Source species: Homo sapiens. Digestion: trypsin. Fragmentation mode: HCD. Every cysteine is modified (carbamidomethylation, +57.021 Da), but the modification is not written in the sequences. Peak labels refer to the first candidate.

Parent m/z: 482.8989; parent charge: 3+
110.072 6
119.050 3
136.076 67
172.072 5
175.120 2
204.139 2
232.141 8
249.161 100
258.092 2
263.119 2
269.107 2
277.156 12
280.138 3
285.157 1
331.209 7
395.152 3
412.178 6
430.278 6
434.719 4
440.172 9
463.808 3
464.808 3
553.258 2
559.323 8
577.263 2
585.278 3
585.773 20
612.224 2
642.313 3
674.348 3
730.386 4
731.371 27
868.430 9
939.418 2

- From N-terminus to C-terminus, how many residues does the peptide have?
  A total of 13 residues.

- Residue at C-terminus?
  R, arginine.

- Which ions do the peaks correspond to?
  175.120 y1+; 232.141 y2+; 331.209 y3+; 430.278 y4+; 559.323 y5+; 674.348 y6+; 731.371 y7+; 868.430 y8+; 434.719 y8++; 585.773 y11++; 642.313 y12++; 277.156 b2+; 577.263 y11-NH3++; 249.161 a2+; 172.072 internal GN; 269.107 internal MH; 285.157 internal IGN; 440.172 internal GNMH; 110.072 Imm-H; 136.076 Imm-Y

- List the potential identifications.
  YIGNMHGN[Deamidated]EVVGR 99%

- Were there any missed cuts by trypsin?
  The peptide contains none.

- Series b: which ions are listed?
  b2.

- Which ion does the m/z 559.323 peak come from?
  The annotation at m/z 559.323 is y5+, which stands for the last 5 residues (EVVGR), charge 1+.